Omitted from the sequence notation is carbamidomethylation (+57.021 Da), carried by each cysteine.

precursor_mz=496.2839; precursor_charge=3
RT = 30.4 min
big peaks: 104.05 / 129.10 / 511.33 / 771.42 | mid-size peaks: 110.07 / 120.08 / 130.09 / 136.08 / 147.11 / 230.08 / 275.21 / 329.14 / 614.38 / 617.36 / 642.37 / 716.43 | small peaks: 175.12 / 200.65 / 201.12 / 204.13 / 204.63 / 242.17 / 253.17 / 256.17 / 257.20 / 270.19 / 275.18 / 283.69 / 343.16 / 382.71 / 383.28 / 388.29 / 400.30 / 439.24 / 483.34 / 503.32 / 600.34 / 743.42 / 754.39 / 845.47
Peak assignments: y1 (147.11), y2 (275.21), y3 (388.29), y5 (617.36), y6 (716.43), y7 (845.47), b2 (270.19), b3 (383.28), b4 (511.33), b4 2+ (256.17), b5 (642.37), b6 (771.42), y1-H2O (129.10), y1-NH3 (130.09), y2-H2O (257.20), y5-NH3 (600.34), b2-NH3 (253.17), b6-NH3 (754.39), a4 (483.34), a5 (614.38), a6 (743.42), int(ND) (230.08), int(VND) (329.14), int(EVN) (343.16), imm(M) (104.05)
Peptide: LRLQMEVNDIKK, 0.99
PTMs: none | Elemental formula: C64H115N19O19S | Calculated monoisotopic mass: 1485.8337 Da | Intensity explained: 78% | Protein match: SH3 domain-containing kinase-binding protein 1 (SH3KBP1, Q96B97) | Location: 649-660 | Precursor neutral mass: 1485.830 Da

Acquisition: Origin (species): Homo sapiens. Conditions of this sample: clinical group: rheumatoid arthritis; material: CD14+ monocytes; method: LC-MS/MS Q Exactive. Digestion enzyme: trypsin. Fragmentation | HCD.